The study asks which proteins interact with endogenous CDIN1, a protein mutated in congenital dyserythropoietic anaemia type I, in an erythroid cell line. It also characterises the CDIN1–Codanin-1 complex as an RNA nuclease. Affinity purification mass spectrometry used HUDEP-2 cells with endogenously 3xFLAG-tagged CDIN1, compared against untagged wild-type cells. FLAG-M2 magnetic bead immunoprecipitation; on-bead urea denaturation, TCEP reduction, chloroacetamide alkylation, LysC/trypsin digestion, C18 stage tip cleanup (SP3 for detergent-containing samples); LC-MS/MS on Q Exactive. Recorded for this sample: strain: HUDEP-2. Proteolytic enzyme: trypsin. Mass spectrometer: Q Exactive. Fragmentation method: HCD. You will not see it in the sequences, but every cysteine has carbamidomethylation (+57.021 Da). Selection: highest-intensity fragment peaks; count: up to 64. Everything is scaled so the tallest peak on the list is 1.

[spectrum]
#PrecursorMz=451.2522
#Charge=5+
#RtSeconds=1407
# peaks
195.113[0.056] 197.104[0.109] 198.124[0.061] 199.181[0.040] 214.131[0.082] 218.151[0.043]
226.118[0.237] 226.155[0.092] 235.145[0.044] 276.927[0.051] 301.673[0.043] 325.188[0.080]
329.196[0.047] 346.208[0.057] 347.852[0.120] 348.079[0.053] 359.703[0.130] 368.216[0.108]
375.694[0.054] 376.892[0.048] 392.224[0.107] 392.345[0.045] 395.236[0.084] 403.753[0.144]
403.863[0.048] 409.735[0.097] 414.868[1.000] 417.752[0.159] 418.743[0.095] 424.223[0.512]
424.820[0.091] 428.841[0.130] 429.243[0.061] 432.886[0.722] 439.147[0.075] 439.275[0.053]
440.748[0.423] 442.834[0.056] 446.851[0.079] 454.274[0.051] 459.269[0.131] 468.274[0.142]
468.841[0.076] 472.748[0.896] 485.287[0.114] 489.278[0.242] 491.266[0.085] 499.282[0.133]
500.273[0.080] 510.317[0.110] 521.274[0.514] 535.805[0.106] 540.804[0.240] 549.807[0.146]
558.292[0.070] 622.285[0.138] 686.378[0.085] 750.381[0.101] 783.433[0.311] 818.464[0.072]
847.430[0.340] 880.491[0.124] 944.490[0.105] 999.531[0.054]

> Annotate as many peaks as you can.
y2 (218.151); y5 (622.285); y6 (750.381); y6^2 (375.694); y7 (847.430); y7^2 (424.223); y8 (944.490); y8^2 (472.748); y9^2 (521.274); y9^3 (347.852); b2 (214.131); b4 (439.275); b5 (510.317); b7^2 (368.216); b8^2 (417.752); b9^2 (499.282); b10^2 (549.807); b16^2 (880.491); y4-64 (429.243); y5-64 (558.292); y7-64 (783.433); y7-64^2 (392.224); y8-64^2 (440.748); y9-64^2 (489.278); b2-17 (197.104); b7-17^2 (359.703); b10-18^2 (540.804); internal PP (195.113); internal PQ-28 (198.124); internal PQ (226.118); internal PK (226.155); internal PQV (325.188)

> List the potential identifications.
GRPKAPQVYTIPPPKEQM[Oxidation]AK
Confidence: very high

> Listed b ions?
b2, b4, b5, b7, b8, b9, b10 and b16.

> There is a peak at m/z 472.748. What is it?
The ion observed at m/z 472.748 is y8^2. It represents the last 8 residues (PPKEQMAK), charge 2+.

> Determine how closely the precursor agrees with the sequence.
Calculated m/z 451.2502 implies an error of +4.4 ppm.

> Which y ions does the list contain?
y2, y5, y6, y7, y8 and y9.